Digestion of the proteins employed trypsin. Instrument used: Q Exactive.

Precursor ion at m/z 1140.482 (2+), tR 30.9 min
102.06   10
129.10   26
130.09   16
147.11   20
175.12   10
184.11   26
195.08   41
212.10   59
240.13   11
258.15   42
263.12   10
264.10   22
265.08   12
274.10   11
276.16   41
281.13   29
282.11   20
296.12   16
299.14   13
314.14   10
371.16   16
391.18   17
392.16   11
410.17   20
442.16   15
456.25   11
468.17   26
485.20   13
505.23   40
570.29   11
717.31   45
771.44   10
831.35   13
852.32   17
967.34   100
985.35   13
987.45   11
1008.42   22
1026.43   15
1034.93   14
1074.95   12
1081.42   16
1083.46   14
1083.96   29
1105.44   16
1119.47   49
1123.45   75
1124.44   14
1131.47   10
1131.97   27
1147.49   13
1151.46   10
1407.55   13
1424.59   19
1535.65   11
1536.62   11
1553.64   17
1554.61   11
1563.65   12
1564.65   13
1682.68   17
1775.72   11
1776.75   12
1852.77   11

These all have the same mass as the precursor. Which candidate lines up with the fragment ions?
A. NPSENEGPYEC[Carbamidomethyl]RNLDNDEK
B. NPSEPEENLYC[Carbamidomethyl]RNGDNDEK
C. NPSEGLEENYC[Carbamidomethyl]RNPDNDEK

Candidate C. Per candidate, the matched b and y ions number 10 for A, 10 for B and 19 for C.

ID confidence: 99%
Fragment ions: 147.11 -> y1 +K, 276.16 -> y2 +E, 391.18 -> y3 +D, 505.23 -> y4 +N, 717.31 -> y6 +PD, 831.35 -> y7 +N, 987.45 -> y8 +R, 1147.49 -> y9 +C[Carbamidomethyl], 1424.59 -> y11 +NY, 1553.64 -> y12 +E, 1682.68 -> y13 +E, 1852.77 -> y15 +GL, 1034.93 -> y17^2 +SE, 1083.46 -> y18^2 +P, 212.10 -> b2 +NP, 299.14 -> b3 +S, 485.20 -> b5 +EG, 1563.65 -> b13, 1775.72 -> b15 +PD, 129.10 -> y1-H2O, 130.09 -> y1-NH3, 258.15 -> y2-H2O, 1536.62 -> y12-NH3, 1026.43 -> y17-NH3^2, 1074.95 -> y18-NH3^2, 195.08 -> b2-NH3, 281.13 -> b3-H2O, 282.11 -> b3-NH3, 410.17 -> b4-H2O, 468.17 -> b5-NH3, 184.11 -> a2, 1535.65 -> a13, 1131.47 -> parent-H2O^2, 1131.97 -> parent-NH3^2, 274.10 -> int. SEG, 296.12 -> int. PSE-H2O, 314.14 -> int. PSE, 371.16 -> int. PSEG, 442.16 -> int. PDND, 102.06 -> E immonium, 1083.96 -> y18^2+i, 1564.65 -> b13+i